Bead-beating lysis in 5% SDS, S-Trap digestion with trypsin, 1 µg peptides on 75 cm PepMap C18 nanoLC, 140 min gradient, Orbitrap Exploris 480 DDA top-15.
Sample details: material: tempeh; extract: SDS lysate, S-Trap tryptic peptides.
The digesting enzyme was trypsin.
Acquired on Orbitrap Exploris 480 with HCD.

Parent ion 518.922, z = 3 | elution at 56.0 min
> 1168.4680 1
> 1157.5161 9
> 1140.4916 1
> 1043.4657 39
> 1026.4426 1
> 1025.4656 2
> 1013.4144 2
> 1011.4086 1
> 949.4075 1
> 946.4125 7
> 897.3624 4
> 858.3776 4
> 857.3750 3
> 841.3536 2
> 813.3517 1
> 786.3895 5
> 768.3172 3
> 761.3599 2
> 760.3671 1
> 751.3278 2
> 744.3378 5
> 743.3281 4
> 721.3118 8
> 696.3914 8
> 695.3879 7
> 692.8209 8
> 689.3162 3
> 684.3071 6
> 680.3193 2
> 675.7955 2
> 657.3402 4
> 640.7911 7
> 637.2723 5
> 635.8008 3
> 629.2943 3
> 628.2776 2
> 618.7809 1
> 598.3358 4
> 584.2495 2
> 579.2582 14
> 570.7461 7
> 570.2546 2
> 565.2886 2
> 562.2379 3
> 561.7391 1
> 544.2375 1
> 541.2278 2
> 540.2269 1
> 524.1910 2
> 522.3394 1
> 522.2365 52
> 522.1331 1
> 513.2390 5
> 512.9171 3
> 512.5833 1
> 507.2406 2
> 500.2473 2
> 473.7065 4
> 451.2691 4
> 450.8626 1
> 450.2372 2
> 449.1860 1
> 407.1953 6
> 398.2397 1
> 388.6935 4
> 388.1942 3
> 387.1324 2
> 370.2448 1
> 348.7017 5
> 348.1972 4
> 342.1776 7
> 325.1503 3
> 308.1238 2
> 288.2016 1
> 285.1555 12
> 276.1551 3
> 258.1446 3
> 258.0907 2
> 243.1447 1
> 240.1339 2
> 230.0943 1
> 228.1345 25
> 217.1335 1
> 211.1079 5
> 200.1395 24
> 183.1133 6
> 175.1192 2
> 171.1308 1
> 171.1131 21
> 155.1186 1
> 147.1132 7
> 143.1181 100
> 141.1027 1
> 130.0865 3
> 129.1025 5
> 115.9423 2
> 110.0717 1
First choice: GINLNPC(+57.02)EHIMEK (0.99)
Modified residues: carbamidomethylation on C7 | Neutral mass: 1553.744 Da | Order taken from the database: G1-I2, H9-I10
Fragment annotation:
ion	m/z
imm. H	110.07
y1-18	129.10
y1-17	130.09
a2	143.12
y1	147.11
b2	171.11
internal IN-28	200.14
internal IN	228.13
internal PC(+57.02)-28	230.09
internal PC(+57.02)	258.09
y2-18	258.14
y2	276.16
b3	285.16
internal NLN	342.18
a4	370.24
internal PC(+57.02)E	387.13
b4	398.24
y3	407.20
y7^2	473.71
precursor-18^3	512.92
precursor-17^3	513.24
y8^2	522.24
internal PC(+57.02)EH	524.19
internal C(+57.02)EHI	540.23
y9-18^2	570.25
y9-17^2	570.75
y9^2	579.26
y10^2	635.80
internal PC(+57.02)EHI	637.27
y5	657.34
y11-17^2	684.31
y11^2	692.82
internal PC(+57.02)EHIM	768.32
y6	786.39
y7	946.41
y8-17	1026.44
y8	1043.47
y9-17	1140.49
y9	1157.52
Likely interfering peptide: VREDENNPFYLR/3 at m/z 517.92, with y1 175.12, y2 288.20, y3 451.27, b4 500.25, y4 598.34, y5 695.39, b6 743.33, b7 857.38